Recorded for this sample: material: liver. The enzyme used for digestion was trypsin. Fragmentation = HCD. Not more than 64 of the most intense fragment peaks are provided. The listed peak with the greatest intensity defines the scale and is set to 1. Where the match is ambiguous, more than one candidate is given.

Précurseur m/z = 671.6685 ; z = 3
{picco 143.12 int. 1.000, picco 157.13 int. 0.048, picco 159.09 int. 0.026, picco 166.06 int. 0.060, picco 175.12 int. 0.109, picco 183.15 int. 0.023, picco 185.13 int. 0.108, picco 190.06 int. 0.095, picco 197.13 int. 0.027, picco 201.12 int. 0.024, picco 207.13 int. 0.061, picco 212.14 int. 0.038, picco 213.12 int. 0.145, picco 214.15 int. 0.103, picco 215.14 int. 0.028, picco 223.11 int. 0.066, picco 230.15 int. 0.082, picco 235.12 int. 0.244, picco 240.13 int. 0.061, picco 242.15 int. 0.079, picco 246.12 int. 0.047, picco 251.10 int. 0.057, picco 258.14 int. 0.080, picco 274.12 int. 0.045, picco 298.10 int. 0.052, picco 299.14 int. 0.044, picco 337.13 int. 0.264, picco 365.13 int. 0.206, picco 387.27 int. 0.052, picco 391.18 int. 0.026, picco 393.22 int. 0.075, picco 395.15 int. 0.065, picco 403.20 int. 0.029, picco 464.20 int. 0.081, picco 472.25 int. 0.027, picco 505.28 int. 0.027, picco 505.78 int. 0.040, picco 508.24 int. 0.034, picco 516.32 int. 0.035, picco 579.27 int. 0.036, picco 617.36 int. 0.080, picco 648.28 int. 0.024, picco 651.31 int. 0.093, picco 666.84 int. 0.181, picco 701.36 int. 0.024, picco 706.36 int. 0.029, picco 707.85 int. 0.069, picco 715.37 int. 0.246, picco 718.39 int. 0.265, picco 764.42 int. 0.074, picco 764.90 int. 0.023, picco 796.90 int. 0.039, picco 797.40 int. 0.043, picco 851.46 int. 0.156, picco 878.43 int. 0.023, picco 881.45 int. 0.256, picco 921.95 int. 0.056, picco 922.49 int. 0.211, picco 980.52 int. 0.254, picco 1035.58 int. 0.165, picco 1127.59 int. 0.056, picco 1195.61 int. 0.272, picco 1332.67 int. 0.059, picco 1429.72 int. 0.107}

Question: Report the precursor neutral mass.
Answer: With 1.00728 as the proton mass, (m/z − 1.00728) × 3 = 2011.984 Da.

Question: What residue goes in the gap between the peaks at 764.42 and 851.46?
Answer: With a residue mass of 87.03, serine (S) matches the gap of 87.04.

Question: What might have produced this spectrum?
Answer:
  (cam)-LSYYPHC(cam)LASFTELVR	85%

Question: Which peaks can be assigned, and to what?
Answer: a1 at 143.12, y10 at 1195.61, y12^2 at 715.37, PH internal at 235.12, y8 at 922.49, y11^2 at 666.84, y9 at 1035.58, y7 at 851.46, y1 at 175.12, LA internal at 185.13, y12 at 1429.72, a2 at 230.15, y5 at 617.36, b2 at 258.14, y6 at 764.42, SY-28 internal at 223.11, PHC(cam) internal at 395.15, b2-18 at 240.13, y11 at 1332.67, SY internal at 251.10, y15^2 at 921.95, y3 at 387.27, HC(cam) internal at 298.10, LA-28 internal at 157.13, y13^2 iso1 at 797.40, y13^2 at 796.90, PHC(cam)LA internal at 579.27, y4 at 516.32, b3-18 at 403.20, y12-18^2 at 706.36, y14^2 at 878.43